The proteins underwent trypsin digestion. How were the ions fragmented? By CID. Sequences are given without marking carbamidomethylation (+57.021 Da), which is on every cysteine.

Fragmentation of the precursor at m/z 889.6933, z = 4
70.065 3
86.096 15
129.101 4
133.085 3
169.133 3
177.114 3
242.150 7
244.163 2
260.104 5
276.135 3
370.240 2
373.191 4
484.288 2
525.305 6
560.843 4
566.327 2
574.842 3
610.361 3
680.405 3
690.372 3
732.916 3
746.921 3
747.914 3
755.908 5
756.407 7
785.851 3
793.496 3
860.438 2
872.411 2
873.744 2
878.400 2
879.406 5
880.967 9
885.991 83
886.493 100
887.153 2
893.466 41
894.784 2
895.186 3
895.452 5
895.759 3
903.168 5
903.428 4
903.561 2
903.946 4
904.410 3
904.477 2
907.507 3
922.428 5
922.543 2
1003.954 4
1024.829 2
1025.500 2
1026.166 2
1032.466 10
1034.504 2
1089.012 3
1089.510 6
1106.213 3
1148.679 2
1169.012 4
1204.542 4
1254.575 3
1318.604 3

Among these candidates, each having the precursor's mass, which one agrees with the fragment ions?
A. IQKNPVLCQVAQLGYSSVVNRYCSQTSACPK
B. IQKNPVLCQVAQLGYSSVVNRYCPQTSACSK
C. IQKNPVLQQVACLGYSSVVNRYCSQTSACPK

The answer is C.

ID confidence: 0.99
Matched peaks: b(23)+++ at 893.47, immonium L/I at 86.10, y(18)++ at 1032.47, b(2)+ at 242.15, b(9)++ at 525.31, y(19)++ M+1 at 1089.51, y(16)++ at 922.43, y(17)++ at 1003.95, y(21)++ at 1204.54, y(1)-H2O+ at 129.10, y(20)++ at 1169.01, y(19)++ at 1089.01, immonium P at 70.07, b(11)++ at 610.36, b(13)++ at 746.92, b(12)++ at 690.37, b(3)-NH3++ at 177.11, b(10)++ at 574.84, b(7)+ at 793.50, b(6)+ at 680.41, y(13)++ at 785.85, b(10)-NH3++ at 566.33, y(27)+++ at 1024.83, y(8)+ at 878.40, y(2)+ at 244.16, b(3)+ at 370.24, b(4)+ at 484.29, b(10)+ at 1148.68